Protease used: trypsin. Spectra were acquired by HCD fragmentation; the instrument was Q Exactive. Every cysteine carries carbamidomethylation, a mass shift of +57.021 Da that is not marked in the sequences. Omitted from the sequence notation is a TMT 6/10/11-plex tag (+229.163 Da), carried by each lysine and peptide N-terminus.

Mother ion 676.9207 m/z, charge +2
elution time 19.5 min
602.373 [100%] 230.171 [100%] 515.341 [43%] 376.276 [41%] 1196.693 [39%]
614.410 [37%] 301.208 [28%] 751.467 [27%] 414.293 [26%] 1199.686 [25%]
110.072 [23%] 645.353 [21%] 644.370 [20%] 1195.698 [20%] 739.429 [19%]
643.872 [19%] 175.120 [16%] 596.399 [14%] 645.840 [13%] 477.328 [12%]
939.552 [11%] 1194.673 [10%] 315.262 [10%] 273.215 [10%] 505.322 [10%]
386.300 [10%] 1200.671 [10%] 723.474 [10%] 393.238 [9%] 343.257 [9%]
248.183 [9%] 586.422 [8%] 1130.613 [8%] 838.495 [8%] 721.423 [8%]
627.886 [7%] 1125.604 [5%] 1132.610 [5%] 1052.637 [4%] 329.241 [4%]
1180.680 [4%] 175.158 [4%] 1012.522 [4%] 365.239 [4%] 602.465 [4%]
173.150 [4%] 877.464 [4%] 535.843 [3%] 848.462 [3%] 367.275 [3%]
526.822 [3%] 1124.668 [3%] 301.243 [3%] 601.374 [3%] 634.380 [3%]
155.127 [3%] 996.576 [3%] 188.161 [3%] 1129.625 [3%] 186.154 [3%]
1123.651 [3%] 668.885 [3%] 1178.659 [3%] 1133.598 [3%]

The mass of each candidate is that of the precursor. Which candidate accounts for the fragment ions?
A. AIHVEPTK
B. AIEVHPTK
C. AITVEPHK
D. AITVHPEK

D fits best. b and y ions with a match: 7 for A, 7 for B, 10 for C and 13 for D.

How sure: almost certain
Marked peaks: 110.072 (Imm-H) | 230.171 (whole tag) | 273.215 (a1) | 301.208 (b1) | 376.276 (y1) | 386.300 (a2) | 414.293 (b2) | 505.322 (y2) | 515.341 (b3) | 526.822 (y7++) | 596.399 (b4-H2O) | 602.373 (y3) | 614.410 (b4) | 721.423 (y4-H2O) | 723.474 (a5) | 739.429 (y4) | 751.467 (b5) | 838.495 (y5) | 939.552 (y6) | 1052.637 (y7)